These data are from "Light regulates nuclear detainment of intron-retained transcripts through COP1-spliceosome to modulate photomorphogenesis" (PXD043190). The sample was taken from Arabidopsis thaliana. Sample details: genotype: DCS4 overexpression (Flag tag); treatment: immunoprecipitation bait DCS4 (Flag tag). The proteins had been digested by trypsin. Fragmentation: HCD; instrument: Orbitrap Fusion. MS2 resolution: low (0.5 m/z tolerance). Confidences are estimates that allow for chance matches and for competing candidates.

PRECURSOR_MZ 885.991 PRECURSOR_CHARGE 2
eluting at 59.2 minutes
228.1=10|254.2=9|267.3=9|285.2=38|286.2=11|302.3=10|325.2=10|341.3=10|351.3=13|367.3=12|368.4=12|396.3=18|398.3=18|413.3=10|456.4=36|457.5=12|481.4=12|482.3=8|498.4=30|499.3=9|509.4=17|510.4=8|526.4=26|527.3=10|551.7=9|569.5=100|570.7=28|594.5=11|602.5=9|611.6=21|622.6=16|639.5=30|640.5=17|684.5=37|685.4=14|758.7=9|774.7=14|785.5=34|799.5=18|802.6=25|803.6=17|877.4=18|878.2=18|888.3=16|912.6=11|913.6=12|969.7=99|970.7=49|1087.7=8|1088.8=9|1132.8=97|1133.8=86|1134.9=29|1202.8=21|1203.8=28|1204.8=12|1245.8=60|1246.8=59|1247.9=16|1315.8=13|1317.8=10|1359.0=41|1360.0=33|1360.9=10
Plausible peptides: {"KGVQLLYGLDDLPRPS": "99%"}
Modifications: none | Chemical formula: C80H131N21O24 | Monoisotopic mass: 1769.9676 Da | Share of listed intensity explained: 70% | Peptide ends: one end was not made by the enzyme | Stretches of unproven order: K1-V3, P13-S16
Fragment ions: 456.4 (y4); 569.5 (y5); 684.5 (y6); 799.5 (y7); 912.6 (y8); 969.7 (y9); 1132.8 (y10); 1245.8 (y11); 1359.0 (y12); 285.2 (b3); 413.3 (b4); 526.4 (b5); 639.5 (b6); 802.6 (b7); 1087.7 (b10); 1202.8 (b11); 1315.8 (b12); 267.3 (b3-18); 396.3 (b4-17); 509.4 (b5-17); 622.6 (b6-17); 498.4 (a5); 611.6 (a6); 877.4 (parent-18^2); 457.5 (y4 13C); 527.3 (b5 13C); 685.4 (y6 13C); 970.7 (y9 13C); 1133.8 (y10 13C); 1246.8 (y11 13C); 1360.0 (y12 13C)